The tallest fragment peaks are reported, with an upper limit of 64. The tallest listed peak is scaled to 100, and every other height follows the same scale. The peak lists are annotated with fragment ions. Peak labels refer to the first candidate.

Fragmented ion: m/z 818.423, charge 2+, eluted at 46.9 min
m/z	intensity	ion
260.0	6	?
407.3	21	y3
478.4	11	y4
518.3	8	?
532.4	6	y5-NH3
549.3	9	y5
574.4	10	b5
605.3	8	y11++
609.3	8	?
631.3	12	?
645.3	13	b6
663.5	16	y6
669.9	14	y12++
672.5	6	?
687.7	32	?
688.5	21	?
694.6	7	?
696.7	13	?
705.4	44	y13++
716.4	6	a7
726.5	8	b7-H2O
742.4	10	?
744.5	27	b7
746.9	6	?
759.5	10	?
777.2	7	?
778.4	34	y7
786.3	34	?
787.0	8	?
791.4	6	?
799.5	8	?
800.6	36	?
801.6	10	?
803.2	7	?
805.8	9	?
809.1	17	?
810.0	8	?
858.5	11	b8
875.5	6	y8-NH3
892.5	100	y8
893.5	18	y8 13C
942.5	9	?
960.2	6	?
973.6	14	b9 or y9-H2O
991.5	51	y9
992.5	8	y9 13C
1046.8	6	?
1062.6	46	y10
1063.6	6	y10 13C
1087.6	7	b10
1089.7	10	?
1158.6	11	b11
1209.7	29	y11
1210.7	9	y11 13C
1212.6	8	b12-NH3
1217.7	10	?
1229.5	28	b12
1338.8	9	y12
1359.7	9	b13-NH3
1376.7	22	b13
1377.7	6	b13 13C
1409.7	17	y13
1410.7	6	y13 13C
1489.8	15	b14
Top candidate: IIAEM[Oxidation]AVNDNAAFLK, 99%
Theoretical neutral mass: 1634.8338 Da | Backbone bonds with an ion: 13 of 14 | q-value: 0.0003 | Precursor neutral mass: 1634.831 Da | Residues whose order the peaks leave open: none

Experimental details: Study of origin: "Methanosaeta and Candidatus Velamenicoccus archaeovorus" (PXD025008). Sample details: run type: fraction series; organism: Methanosaeta and Candidatus Velamenicoccus archaeovorus (enrichment culture); material: cells; medium: methanogenic medium with limonene as carbon source; fraction: gel slice 10. Protease used: trypsin. MS instrument: LTQ Orbitrap Velos | fragmentation: CID. MS2 resolution: low (0.5 m/z tolerance).